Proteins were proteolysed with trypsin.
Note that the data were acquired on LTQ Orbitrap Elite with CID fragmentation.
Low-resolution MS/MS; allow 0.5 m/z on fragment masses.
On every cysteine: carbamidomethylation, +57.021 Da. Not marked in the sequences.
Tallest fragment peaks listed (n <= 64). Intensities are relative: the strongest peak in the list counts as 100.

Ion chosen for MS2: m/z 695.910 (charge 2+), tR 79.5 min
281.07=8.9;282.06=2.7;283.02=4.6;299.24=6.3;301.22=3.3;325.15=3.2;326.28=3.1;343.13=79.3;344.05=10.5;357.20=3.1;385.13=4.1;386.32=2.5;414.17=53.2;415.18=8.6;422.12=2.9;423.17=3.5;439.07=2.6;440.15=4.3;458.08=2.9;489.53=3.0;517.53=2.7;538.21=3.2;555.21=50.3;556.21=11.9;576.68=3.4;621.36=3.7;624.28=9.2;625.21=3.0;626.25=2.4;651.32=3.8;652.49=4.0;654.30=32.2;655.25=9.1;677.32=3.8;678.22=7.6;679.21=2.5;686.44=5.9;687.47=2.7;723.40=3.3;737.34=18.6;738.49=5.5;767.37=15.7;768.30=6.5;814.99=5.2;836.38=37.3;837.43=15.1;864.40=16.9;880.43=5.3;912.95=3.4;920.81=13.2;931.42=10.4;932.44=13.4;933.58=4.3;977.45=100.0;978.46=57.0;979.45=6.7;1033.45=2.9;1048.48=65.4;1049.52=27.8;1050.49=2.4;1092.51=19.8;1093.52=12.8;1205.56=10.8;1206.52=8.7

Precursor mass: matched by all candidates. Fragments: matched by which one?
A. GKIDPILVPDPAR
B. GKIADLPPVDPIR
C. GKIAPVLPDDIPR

Best fit: A
Matching b and y ions: 17 for A, 4 for B and 5 for C.

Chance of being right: 0.99
What each peak is: 977.45 = y9, 343.13 = y3, 1048.48 = b10, 978.46 = y9 13C, 414.17 = b4, 555.21 = y5, 836.38 = b8, 654.30 = y6, 1049.52 = b10 13C, 1092.51 = y10, 737.34 = b7, 767.37 = y7, 837.43 = b8 13C, 1093.52 = y10 13C, 556.21 = y5 13C, 1205.56 = y11, 624.28 = b6, 655.25 = y6 13C, 281.07 = b3-H2O, 1206.52 = y11 13C, 415.18 = b4 13C, 768.30 = y7 13C, 299.24 = b3, 738.49 = b7 13C, 880.43 = y8, 440.15 = y4-H2O, 538.21 = y5-NH3, 325.15 = y3-H2O, 625.21 = b6 13C, 458.08 = y4